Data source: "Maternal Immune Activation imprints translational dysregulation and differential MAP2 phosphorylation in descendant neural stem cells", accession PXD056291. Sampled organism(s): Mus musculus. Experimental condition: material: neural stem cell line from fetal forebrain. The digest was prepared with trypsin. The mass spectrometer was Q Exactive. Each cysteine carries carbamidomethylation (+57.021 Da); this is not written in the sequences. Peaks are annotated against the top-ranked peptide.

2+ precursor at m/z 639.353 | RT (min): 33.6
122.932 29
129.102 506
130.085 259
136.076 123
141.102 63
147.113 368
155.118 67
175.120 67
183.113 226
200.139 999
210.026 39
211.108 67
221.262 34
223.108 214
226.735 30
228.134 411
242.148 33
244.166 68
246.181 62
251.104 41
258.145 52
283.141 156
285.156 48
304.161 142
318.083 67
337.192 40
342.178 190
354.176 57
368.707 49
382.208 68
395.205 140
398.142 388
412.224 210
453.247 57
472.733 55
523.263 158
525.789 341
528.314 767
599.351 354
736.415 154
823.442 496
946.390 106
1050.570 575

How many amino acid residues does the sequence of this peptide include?
13 residues.

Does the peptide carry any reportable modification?
None to report.

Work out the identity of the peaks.
147.113 (y1 +K); 246.181 (y2 +V); 528.314 (y5 +PNA); 599.351 (y6 +A); 736.415 (y7 +H); 368.707 (y7++); 823.442 (y8 +S); 412.224 (y8++); 1050.570 (y11 +GGI); 525.789 (y11++); 228.134 (b2 +NL); 285.156 (b3 +G); 342.178 (b4 +G); 129.102 (y1-H2O); 130.085 (y1-NH3); 211.108 (b2-NH3); 472.733 (b10-NH3++); 200.139 (a2); 258.145 (int(GIS)); 283.141 (int(APN)); 354.176 (int(APNA)); 382.208 (int(PNAV)); 395.205 (int(GISH))

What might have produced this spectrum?
  NLGGISHAPNAVK (confidence 99%)

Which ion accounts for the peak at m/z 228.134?
That peak, m/z 228.134, is b2: the first 2 residues (NL), charge 1+.

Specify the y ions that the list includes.
y1, y2, y5, y6, y7, y8 and y11.